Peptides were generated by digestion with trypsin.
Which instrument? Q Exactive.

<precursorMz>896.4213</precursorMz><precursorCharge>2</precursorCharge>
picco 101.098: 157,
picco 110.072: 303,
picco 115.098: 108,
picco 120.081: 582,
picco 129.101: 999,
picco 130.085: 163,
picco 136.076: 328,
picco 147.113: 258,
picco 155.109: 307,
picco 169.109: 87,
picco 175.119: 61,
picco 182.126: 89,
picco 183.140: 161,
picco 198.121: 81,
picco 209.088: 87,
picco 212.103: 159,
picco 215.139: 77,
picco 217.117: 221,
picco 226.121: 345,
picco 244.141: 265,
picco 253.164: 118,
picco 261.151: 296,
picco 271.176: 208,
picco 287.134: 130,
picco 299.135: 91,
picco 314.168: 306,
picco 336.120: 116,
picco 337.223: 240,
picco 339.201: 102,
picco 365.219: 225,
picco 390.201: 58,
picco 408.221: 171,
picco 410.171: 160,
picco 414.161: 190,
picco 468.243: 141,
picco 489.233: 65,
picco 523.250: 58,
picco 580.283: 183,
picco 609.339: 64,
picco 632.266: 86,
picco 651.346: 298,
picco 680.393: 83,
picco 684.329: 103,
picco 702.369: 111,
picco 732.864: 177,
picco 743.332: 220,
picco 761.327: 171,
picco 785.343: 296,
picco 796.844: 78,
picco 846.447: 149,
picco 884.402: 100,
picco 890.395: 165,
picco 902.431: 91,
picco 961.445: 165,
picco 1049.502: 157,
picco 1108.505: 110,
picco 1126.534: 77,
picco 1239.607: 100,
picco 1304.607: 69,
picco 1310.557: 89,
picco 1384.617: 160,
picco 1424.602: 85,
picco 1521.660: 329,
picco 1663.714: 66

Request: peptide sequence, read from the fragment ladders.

At charge 2+, a precursor m/z of 896.4213 gives a neutral mass of 1790.828 Da.

The y ions, taken from the C-terminus, build up from water plus a proton (19.018):
y1 147.113: +128.095 = K
y2 261.151: +114.038 = N
y3 408.221: +147.070 = F
y4 523.250: +115.029 = D
y5 580.283: +57.033 = G
y6 743.332: +163.049 = Y
y7 890.395: +147.063 = F
y8 961.445: +71.050 = A
y9 1108.505: +147.060 = F
y11 1310.557: +202.052 = a gap, perhaps D + S
y12 1424.602: +114.045 = N
y13 1521.660: +97.058 = P
Step from the final y ion to the whole peptide (MH+): 270.18 = an unread stretch

Starting from a proton (1.007), the b series reads from the N-terminus:
b? 271.176: +270.169 = an unread stretch
b? 684.329: +413.153 = an unread stretch
b? 902.431: +218.102 = a gap, perhaps A + F
b? 1049.502: +147.071 = F
b? 1384.617: +335.115 = an unread stretch
(MH+ - H2O) less the final b ion: 389.21 = an unread stretch

Reading, N- to C-terminus: [gap 270.169]PN[gap 202.052]FAFYGDFNK (unresolved stretches are given as masses).

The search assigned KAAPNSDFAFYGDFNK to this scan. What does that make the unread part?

- KAA: calculated 270.169, observed 270.169
- SD: calculated 202.059, observed 202.052
Its calculated mass is 1790.826 Da, and the precursor gives 1790.828.

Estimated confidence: 99%
Ion assignments:
120.081  imm(F)
129.101  y1-H2O
130.085  y1-NH3
136.076  imm(Y)
147.113  y1
182.126  b2-H2O
253.164  b3-H2O
261.151  y2
271.176  b3
299.135  internal-PNS
336.120  internal-YGD
408.221  y3
414.161  internal-PNSD
523.250  y4
580.283  y5
632.266  internal-PNSDFA
684.329  b7
743.332  y6
761.327  y13^2+
796.844  y14^2+
890.395  y7
902.431  b9
961.445  y8
1049.502  b10
1108.505  y9
1310.557  y11
1384.617  b13
1424.602  y12
1521.660  y13
1663.714  y15